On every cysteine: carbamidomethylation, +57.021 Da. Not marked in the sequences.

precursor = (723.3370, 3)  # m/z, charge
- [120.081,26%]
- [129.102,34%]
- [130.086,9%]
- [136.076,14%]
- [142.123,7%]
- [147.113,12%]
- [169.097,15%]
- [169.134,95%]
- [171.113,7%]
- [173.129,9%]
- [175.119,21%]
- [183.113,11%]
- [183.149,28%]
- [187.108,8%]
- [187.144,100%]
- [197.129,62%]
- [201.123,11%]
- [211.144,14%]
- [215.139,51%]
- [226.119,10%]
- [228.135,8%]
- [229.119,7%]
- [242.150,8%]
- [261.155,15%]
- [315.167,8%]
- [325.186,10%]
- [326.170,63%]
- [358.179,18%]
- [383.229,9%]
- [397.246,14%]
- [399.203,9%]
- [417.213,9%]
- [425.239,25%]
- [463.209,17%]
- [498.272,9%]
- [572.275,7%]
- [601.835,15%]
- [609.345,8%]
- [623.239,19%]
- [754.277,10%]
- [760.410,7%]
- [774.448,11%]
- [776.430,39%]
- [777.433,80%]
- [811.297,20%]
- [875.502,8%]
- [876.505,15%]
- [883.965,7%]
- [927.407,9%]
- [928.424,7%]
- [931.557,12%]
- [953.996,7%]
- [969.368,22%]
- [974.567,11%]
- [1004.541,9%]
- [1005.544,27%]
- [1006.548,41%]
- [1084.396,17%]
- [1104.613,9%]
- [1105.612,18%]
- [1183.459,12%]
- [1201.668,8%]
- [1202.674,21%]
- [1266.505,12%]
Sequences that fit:
- TIVSLNPIM(ox)VDGTGMCGACR [0.90]
Elemental formula: C87H150N26O30S4
Theoretical neutral mass: 2166.9894 Da
Intensity explained: 33%
Fragment matches: 175.119 -> y(1), 463.209 -> y(4), 623.239 -> y(5), 754.277 -> y(6), 811.297 -> y(7), 969.368 -> y(9), 1084.396 -> y(10), 1183.459 -> y(11), 215.139 -> b(2), 1266.505 -> y(12)-CH4SO, 197.129 -> b(2)-H2O, 383.229 -> b(4)-H2O, 187.144 -> a(2), 315.167 -> internal-SLN, 325.186 -> internal-LNP, 358.179 -> internal-PIM(ox), 572.275 -> internal-PIM(ox)VD

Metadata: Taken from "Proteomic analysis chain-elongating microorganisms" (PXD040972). Sample details: organism: Clostridium kluyveri-dominated enrichment culture; material: cell pellet; medium: mineral medium. The peptides come from proteins digested with trypsin. Which instrument and fragmentation? Q Exactive and HCD.